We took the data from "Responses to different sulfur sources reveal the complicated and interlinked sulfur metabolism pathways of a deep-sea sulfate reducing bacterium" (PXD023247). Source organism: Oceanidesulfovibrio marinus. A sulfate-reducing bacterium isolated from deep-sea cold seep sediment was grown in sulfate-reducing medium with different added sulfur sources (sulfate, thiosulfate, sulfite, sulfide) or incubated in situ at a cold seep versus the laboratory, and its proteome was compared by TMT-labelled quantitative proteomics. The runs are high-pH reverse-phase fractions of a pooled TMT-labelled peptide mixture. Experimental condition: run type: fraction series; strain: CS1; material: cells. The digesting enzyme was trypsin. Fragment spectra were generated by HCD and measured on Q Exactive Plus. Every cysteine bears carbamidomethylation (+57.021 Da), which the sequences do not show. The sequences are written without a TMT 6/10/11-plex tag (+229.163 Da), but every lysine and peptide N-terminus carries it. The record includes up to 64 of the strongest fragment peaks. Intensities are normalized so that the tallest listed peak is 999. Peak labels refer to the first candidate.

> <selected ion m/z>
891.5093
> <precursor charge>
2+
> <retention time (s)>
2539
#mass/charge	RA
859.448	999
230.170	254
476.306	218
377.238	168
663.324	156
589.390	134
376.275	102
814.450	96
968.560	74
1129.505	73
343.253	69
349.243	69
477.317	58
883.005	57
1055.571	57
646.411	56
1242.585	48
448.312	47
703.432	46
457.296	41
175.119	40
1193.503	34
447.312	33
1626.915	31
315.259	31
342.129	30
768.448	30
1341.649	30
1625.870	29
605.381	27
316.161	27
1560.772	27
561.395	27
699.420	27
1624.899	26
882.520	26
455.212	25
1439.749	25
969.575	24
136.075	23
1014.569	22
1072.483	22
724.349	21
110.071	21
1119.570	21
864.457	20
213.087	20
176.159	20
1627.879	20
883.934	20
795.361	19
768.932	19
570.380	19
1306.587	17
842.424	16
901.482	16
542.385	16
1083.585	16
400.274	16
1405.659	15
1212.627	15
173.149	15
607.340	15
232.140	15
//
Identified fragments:
* 376.275 = y1 +K
* 477.317 = y2 +T
* 605.381 = y3 +Q
* 768.448 = y4 +Y
* 968.560 = y6 +SL
* 1083.585 = y7 +D
* 1212.627 = y8 +E
* 1439.749 = y10 +NL
* 343.253 = b1 +L
* 457.296 = b2 +N
* 570.380 = b3 +L
* 699.420 = b4 +E
* 814.450 = b5 +D
* 901.482 = b6 +S
* 1014.569 = b7 +L
* 315.259 = a1
* 542.385 = a3
* 136.075 = Imm-Y
* 230.170 = whole tag
Proposed peptide: LNLEDSLYQTK
Chance of being right: 0.99
Alternatives: none
Mods: only the fixed ones
Elemental formula: C74[13C]8H134N16[15N]2O25
Explained intensity: 25%
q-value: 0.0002
Probably co-isolated: FVIGGPM[Oxidation]GDCGLTGR (2+, m/z 891.45): y1 175.119, y2 232.140, b2 476.306, b3 589.390, b4 646.411, y6 663.324, b5 703.432, b9 1119.570, y12 1193.503, y13 1306.587, y14 1405.659